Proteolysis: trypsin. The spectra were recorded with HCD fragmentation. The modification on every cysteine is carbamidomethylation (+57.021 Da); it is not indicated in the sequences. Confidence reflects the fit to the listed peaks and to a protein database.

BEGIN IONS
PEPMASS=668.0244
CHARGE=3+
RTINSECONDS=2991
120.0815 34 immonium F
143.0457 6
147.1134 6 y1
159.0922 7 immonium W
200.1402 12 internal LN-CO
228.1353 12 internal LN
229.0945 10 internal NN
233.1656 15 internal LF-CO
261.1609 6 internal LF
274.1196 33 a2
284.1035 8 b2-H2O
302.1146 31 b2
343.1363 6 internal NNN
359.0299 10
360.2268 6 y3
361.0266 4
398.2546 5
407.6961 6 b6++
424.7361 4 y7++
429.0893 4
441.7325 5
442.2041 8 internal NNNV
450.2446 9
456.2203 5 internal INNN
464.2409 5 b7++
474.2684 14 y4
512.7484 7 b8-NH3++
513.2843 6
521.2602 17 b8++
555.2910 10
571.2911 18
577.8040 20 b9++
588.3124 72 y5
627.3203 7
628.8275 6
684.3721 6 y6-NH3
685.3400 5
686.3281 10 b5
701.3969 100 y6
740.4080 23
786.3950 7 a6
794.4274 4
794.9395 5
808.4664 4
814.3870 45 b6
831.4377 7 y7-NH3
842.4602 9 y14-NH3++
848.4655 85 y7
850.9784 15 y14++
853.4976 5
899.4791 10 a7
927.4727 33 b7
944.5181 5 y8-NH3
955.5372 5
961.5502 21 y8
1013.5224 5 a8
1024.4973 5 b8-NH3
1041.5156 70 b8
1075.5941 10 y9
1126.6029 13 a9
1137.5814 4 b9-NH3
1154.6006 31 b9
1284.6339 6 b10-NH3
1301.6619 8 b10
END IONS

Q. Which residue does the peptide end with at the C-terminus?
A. Lysine, i.e. K.

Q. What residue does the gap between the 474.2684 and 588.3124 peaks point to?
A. With a residue mass of 114.0429, asparagine (N) matches the gap of 114.0440.

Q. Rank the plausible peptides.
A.
1. DWIRDQLNLFINNNVK [confident, 99%]

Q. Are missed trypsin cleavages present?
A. Yes, 1; the enzyme did not cut after R4.